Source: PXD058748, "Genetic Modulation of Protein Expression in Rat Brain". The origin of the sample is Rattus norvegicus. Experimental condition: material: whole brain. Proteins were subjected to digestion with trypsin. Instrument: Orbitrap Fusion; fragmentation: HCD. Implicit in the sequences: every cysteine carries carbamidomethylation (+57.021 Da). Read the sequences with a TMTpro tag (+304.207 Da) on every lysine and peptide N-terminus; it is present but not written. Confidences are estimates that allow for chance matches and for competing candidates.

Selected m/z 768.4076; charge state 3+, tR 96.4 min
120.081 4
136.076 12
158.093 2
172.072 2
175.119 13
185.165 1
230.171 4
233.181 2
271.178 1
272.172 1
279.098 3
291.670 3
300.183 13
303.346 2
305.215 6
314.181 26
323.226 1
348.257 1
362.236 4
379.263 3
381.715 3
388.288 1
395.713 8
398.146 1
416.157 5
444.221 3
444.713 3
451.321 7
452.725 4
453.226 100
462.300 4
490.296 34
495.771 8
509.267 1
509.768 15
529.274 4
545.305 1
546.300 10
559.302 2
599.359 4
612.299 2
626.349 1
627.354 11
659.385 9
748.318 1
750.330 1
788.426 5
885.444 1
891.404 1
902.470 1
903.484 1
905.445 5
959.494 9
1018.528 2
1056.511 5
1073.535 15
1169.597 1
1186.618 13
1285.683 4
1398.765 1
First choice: GQHYDLVLNGNEIGGGSIR - very high, 99%
Modifications: only the fixed ones
Calculated monoisotopic mass: 2302.1990 Da
Precursor error: +0.8 ppm
Species: Rattus norvegicus
Precursor neutral mass: 2302.201 Da
Fragment matches: {"453.226": "b5(2+)", "490.296": "b2", "314.181": "b3(2+)", "1073.535": "y11", "509.768": "b6(2+)", "175.119": "y1", "1186.618": "y12", "136.076": "Y immonium", "627.354": "b3", "546.300": "y6", "659.385": "y7", "959.494": "y10", "395.713": "b4(2+)", "305.215": "whole tag", "905.445": "b5", "1056.511": "y11-17", "416.157": "internal HYD", "788.426": "y8", "362.236": "b1", "1285.683": "y13", "529.274": "y6-17", "599.359": "a3", "462.300": "a2", "444.221": "b5-18(2+)", "279.098": "internal YD", "444.713": "b5-17(2+)", "172.072": "internal NG", "1018.528": "b6", "158.093": "y1-17", "559.302": "b7(2+)", "902.470": "y9", "271.178": "y2-17", "1169.597": "y12-17", "885.444": "y9-17", "1398.765": "y14"}